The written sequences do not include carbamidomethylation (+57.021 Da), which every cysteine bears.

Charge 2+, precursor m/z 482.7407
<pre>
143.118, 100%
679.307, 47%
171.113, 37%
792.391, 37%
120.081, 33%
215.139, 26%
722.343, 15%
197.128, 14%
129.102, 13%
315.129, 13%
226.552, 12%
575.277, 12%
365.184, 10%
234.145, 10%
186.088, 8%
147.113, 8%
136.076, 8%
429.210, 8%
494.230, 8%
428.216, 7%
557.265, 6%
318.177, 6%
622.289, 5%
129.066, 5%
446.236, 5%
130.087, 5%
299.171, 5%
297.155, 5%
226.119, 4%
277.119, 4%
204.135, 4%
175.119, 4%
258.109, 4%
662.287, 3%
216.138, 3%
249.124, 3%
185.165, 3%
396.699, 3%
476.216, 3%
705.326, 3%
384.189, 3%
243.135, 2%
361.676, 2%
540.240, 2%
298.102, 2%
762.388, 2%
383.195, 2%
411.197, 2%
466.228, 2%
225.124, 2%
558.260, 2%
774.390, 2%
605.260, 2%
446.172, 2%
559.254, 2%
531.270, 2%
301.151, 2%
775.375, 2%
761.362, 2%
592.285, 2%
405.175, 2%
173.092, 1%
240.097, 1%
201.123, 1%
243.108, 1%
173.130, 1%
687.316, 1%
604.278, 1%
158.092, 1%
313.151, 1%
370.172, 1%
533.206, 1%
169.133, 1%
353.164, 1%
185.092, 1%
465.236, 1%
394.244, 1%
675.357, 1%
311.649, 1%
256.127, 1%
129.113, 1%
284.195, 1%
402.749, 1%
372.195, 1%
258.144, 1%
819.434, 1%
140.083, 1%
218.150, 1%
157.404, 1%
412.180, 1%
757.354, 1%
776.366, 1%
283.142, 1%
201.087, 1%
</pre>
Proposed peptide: EIFEQNGK [99%]
PTMs: none
Chemical formula: C42H65N11O15
Backbone bonds with an ion: 6 of 7
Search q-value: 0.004
Taxon: Fervidobacterium pennivorans
Neutral mass: 963.467 Da
Order not shown by the fragments: E1-I2
What each peak is: y1 +K at 147.113, y2 +G at 204.135, y3 +N at 318.177, y4 +Q at 446.236, y5 +E at 575.277, y6 +F at 722.343, y6++ at 361.676, b2 +EI at 243.135, y1-H2O at 129.102, y1-NH3 at 130.087, y3-NH3 at 301.151, y4-NH3 at 429.210, y5-H2O at 557.265, y6-NH3 at 705.326, y6-NH3++ at 353.164, b2-H2O at 225.124, b3-H2O at 372.195, a2 at 215.139, internal FEQ at 405.175, imm(F) at 120.081

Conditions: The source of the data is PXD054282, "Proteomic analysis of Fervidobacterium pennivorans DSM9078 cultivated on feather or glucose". Sample from Fervidobacterium pennivorans DSM 9078. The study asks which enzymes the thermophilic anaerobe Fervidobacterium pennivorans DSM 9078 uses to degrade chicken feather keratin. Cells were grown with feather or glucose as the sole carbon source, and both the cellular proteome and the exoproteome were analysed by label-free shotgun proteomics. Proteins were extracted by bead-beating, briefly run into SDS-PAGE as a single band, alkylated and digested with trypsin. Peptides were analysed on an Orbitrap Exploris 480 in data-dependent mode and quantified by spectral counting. The sample: strain: DSM 9078; genome: CP003260. Protease used: trypsin. Mass spectrometer used: Orbitrap Exploris 480.